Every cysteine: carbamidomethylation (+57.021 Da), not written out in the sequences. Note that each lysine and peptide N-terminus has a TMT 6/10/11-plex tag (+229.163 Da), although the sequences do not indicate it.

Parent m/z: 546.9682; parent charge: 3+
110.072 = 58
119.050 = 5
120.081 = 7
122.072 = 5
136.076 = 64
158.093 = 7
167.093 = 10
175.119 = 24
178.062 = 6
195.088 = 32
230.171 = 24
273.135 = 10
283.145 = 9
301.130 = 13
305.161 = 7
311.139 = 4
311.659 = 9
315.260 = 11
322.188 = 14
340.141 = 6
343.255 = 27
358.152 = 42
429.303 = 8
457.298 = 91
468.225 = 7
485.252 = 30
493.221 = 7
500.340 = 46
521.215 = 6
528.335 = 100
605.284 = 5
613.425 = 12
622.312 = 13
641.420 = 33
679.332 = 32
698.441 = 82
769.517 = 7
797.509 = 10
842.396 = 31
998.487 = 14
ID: LNALGVYGHYFR (0.99)
PTMs: only the fixed ones | Chemical formula: C75[13C]4H116N19[15N]O18 | Calculated monoisotopic mass: 1637.8881 Da | Intensity explained: 97% | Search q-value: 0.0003 | Protein: Apolipoprotein A-II (apoa2, B3DFP9) | Residues: 104-115 | Observed mass: 1637.883 Da
Fragment annotation: 110.072 is Imm-H | 120.081 is Imm-F | 136.076 is Imm-Y | 158.093 is y1-NH3 | 167.093 is int GH-CO | 175.119 is y1 | 195.088 is int GH | 230.171 is intact tag | 273.135 is int HY-CO | 283.145 is int YF-CO | 301.130 is int HY | 305.161 is y2-NH3 | 311.139 is int YF | 311.659 is y4²⁺ | 315.260 is a1 | 322.188 is y2 | 343.255 is b1 | 358.152 is int YGH | 429.303 is a2 | 457.298 is b2 | 468.225 is y3-NH3 | 485.252 is y3 | 500.340 is a3 | 521.215 is int YGHY | 528.335 is b3 | 605.284 is y4-NH3 | 613.425 is a4 | 622.312 is y4 | 641.420 is b4 | 679.332 is y5 | 698.441 is b5 | 769.517 is a6 | 797.509 is b6 | 842.396 is y6 | 998.487 is y8

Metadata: Taxonomy: Danio rerio. Experimental condition: material: testis; time: 21 days exposure. The sample was digested using trypsin. Instrument for these spectra: Q Exactive.